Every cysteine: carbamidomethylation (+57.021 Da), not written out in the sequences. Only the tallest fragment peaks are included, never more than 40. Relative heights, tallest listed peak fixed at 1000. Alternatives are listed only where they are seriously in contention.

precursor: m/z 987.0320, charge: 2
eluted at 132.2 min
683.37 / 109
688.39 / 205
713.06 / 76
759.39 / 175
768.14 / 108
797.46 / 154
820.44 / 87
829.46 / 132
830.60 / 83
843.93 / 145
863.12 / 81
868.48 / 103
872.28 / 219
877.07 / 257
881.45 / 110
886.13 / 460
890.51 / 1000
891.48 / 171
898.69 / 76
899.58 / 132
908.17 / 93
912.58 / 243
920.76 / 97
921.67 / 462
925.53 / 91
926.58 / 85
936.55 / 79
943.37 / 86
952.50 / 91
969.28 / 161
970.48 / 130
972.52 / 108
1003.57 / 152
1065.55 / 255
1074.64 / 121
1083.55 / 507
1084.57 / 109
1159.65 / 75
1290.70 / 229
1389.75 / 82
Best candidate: ASQPSLVSEALPKDSFIAL
Assignment confidence: very high, 99%
Molecular formula: C89H145N21O29 | Calculated mass: 1972.0517 Da | Mass error: -1.1 ppm | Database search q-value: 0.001 | Source protein: Protocadherin-12 (PCDH12, Q9NPG4) | Location: 357-375 | Species: Homo sapiens
Ion assignments:
- 890.51: y8
- 1003.57: y9
- 1074.64: y10
- 1290.70: y12
- 1389.75: y13
- 843.93: y16^2
- 908.17: y17^2
- 683.37: b7
- 1083.55: b11
- 829.46: b16^2
- 886.13: b17^2
- 921.67: b18^2
- 881.45: b9-H2O
- 952.50: b10-H2O
- 1065.55: b11-H2O
- 891.48: y8 13C
- 1084.57: b11 13C

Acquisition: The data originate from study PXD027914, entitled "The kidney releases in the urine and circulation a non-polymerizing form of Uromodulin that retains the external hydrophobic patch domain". Sample organism: Homo sapiens. Experimental condition: method: Orbitrap Fusion Lumos, chymotrypsin digest, CID. Proteins were digested with chymotrypsin. Ion dissociation was performed by CID. Low-resolution MS/MS; allow 0.5 m/z on fragment masses.